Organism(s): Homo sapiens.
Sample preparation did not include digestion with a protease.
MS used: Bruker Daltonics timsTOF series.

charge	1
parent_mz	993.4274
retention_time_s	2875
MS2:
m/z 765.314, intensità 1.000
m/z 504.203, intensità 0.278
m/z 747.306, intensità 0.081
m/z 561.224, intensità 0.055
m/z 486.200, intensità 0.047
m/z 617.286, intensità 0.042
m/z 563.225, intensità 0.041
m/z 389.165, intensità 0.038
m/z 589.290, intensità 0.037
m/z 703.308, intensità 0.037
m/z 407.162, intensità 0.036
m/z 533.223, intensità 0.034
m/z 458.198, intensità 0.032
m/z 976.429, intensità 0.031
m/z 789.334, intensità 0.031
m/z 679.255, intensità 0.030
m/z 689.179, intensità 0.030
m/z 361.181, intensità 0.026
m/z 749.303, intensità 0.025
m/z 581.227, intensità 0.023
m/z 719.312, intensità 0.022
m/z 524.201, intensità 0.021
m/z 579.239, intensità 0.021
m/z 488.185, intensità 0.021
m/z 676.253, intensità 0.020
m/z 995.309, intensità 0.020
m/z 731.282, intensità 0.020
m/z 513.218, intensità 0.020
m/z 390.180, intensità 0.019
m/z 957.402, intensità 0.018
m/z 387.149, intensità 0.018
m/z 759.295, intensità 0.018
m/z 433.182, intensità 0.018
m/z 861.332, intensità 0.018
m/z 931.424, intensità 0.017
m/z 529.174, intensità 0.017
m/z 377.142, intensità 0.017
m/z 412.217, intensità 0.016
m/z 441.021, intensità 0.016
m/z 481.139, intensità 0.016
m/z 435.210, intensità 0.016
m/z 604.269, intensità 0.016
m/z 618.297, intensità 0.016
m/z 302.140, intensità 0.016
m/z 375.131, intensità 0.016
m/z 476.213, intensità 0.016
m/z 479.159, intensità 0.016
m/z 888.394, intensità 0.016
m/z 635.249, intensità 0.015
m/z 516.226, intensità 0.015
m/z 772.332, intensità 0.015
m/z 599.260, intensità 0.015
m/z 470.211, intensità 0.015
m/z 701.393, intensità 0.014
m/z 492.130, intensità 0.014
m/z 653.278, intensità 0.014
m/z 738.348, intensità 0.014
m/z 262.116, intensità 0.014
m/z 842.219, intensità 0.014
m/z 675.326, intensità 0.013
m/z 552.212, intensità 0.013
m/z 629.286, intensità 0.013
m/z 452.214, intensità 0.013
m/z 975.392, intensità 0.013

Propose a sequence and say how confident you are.
DLPSGFDGW 0.99

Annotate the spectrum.
262.12 = y(2), 377.14 = y(3), 452.21 = b(5)-H2O, 504.20 = int(PSGFD), 524.20 = y(4), 561.22 = int(PSGFDG), 563.23 = y(5)-H2O, 581.23 = y(5), 589.29 = a(6), 617.29 = b(6), 618.30 = b(6) M+1, 747.31 = y(7)-H2O, 765.31 = y(7), 789.33 = b(8)

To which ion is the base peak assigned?
Peak at m/z 765.314, assigned y(7): the last 7 residues (PSGFDGW), charge 1+.

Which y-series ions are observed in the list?
y2, y3, y4, y5 and y7.

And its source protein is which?
Protein-glutamine gamma-glutamyltransferase K (TGM1, P22735), residues 447 to 455.